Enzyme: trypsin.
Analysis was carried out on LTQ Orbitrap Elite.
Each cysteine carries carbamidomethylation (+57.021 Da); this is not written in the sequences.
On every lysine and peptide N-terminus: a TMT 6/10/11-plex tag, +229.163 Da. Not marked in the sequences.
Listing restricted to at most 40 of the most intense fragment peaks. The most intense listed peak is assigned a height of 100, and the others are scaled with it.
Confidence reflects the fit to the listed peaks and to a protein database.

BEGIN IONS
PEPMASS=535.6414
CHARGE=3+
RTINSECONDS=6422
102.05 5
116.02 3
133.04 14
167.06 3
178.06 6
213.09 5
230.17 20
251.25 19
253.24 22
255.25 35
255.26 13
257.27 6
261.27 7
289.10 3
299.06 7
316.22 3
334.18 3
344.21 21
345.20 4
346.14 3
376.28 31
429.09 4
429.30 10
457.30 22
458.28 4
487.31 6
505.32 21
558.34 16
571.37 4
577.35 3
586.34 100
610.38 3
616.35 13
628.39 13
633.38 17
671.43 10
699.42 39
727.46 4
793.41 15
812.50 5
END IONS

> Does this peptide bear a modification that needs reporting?
Modifications to report: none.

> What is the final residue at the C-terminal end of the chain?
Lysine, symbol K.

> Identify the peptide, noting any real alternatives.
#1 NIELICQEK, secure, 99%

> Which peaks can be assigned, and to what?
102.05: imm(E)
133.04: imm(C(cam))
230.17: whole tag
289.10: internal CQ
316.22: a1
344.21: b1
376.28: y1
429.30: a2
457.30: b2
487.31: y2-H2O
505.32: y2
558.34: a3
586.34: b3
616.35: y3-NH3
633.38: y3
671.43: a4
699.42: b4
793.41: y4
812.50: b5

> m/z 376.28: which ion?
m/z 376.28, ion y1, the last residue (K), charge 1+.

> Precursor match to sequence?
The theoretical m/z is 535.6409, which gives an error of +0.9 ppm.